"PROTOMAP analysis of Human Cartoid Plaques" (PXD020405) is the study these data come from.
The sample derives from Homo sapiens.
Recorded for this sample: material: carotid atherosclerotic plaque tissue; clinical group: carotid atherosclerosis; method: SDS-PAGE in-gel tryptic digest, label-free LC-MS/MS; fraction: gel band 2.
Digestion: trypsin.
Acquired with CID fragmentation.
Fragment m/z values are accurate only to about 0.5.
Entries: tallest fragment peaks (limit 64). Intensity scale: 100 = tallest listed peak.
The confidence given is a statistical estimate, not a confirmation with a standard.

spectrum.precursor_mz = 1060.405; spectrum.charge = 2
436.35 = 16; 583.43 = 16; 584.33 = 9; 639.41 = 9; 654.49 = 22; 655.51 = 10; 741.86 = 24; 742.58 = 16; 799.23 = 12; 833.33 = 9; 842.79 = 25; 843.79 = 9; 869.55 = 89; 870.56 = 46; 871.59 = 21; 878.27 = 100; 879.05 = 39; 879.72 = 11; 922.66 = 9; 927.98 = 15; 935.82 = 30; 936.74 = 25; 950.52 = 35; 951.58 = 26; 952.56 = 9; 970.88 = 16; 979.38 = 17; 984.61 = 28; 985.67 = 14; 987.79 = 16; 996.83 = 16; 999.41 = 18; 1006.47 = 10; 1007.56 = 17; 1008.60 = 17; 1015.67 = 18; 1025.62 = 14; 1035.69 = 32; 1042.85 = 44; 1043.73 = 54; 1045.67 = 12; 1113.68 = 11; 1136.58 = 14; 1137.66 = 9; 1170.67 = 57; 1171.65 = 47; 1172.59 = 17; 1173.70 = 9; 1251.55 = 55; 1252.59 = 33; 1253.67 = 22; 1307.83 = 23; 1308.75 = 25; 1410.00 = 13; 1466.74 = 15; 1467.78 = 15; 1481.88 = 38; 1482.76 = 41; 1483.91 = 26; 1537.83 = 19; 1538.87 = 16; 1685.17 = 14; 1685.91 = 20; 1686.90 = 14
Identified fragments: y3 +C(cam)EK 436.35 | y4 +F 583.43 | y5 +A 654.49 | y7 +SQ 869.55 | y8 +D 984.61 | y9 +E 1113.68 | y10 +G 1170.67 | y11 +H 1307.83 | y12 +C(pam) 1481.88 | y13^2 +D 799.23 | y15^2 +AS 878.27 | y16^2 +D 935.82 | b6 639.41 | b8 +C(pam)H 950.52 | b9 +G 1007.56 | b10 +E 1136.58 | b11 +D 1251.55 | b13 +SQ 1466.74 | b14 +A 1537.83 | y5 isotope 655.51 | y7 isotope 870.56 | b8 isotope 951.58 | y8 isotope 985.67 | b10 isotope 1137.66 | y10 isotope 1171.65 | b11 isotope 1252.59 | b13 isotope 1467.78 | y12 isotope 1482.76 | b14 isotope 1538.87
Peptide: YSDASDC(pam)HGEDSQAFC(cam)EK (more likely than not, 75%)